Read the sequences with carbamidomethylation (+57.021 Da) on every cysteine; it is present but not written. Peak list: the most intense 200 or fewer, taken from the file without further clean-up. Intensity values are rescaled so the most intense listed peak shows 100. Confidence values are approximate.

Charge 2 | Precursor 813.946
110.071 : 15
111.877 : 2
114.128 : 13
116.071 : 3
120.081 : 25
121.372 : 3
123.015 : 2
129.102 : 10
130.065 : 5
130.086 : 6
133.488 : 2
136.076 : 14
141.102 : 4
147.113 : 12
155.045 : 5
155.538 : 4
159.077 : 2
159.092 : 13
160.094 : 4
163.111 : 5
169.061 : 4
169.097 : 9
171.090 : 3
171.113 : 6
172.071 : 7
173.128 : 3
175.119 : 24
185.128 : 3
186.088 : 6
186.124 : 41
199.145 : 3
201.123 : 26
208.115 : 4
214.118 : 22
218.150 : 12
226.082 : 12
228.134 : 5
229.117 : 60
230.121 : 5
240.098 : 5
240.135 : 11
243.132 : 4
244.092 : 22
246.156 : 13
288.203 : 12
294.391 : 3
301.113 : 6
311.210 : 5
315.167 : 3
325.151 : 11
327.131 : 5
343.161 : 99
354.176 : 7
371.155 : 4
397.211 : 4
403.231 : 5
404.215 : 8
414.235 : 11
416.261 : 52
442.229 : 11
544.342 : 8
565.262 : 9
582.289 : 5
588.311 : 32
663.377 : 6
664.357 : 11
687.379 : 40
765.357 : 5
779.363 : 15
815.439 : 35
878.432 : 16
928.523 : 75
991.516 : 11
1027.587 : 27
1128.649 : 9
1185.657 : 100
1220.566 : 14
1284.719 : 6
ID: VENVGTVLQVGDGIAR
How sure: near certain, 99%
PTMs: none
Calculated mass: 1625.8737 Da
Bond coverage: 11 of 15
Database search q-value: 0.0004
Measured neutral mass: 1625.877 Da
Order taken from the database: V1-E2, L8-Q9, G11-D12, G13-I14
Ion assignments: GT internal (159.077), GI internal (171.113), y1 (175.119), IA internal (185.128), NV-CO internal (186.124), a2 (201.123), NV internal (214.118), EN-H2O internal (226.082), QV internal (228.134), b2 (229.117), b2 isotope (230.121), EN internal (244.092), y2 (246.156), a3 (315.167), b3-H2O (325.151), b3 (343.161), a4 (414.235), y4 (416.261), b4 (442.229), b6-H2O (582.289), y6 (588.311), y7 (687.379), y9 (928.523), y10 (1027.587), y11 (1128.649), y12 (1185.657), y13 (1284.719)

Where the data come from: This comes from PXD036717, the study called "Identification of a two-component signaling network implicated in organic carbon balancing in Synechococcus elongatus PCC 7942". Sample organism: Synechococcus elongatus PCC 7942 = FACHB-805. The sample: strain: PCC 7942; material: cells; genotype: sucrose export strain (CscB-SPS); extract: streptavidin-enriched biotinylated proteins; comparison: CikB-APEX2 bait versus parent strain without fusion. Protease used: trypsin. The instrument in this experiment was Q Exactive. Where isotope peaks gave a fragment's charge, it was converted to its singly charged m/z.